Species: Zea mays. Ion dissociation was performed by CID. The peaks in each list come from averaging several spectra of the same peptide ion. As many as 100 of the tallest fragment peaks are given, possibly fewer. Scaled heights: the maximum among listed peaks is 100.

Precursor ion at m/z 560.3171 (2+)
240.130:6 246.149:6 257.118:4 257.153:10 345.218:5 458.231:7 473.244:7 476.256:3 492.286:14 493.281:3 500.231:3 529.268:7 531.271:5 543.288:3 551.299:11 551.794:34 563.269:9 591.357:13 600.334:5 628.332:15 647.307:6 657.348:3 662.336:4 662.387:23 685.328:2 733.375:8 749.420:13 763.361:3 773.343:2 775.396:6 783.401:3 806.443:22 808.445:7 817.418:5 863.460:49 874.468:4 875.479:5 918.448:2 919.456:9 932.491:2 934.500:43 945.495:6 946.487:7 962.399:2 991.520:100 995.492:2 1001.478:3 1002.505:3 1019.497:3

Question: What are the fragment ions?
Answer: {"246.15": "y2 +AR", "345.22": "y3 +V", "492.29": "y4 +F", "591.36": "y5 +V", "662.39": "y6 +A", "749.42": "y7 +S", "806.44": "y8 +G", "863.46": "y9 +G", "934.50": "y10 +A", "991.52": "y11 +G", "257.15": "b3 +KGA", "458.23": "b6 +GGS", "529.27": "b7 +A", "628.33": "b8 +V", "775.40": "b9 +F", "874.47": "b10 +V", "945.50": "b11 +A", "473.24": "b11²⁺", "240.13": "b3-NH3", "600.33": "a8", "551.30": "precursor-H2O²⁺", "551.79": "precursor-NH3²⁺", "875.48": "b10 13C", "946.49": "b11 13C"}

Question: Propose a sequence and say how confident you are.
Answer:
  KGAGGSAVFVAR [very high]

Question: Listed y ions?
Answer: y2, y3, y4, y5, y6, y7, y8, y9, y10 and y11.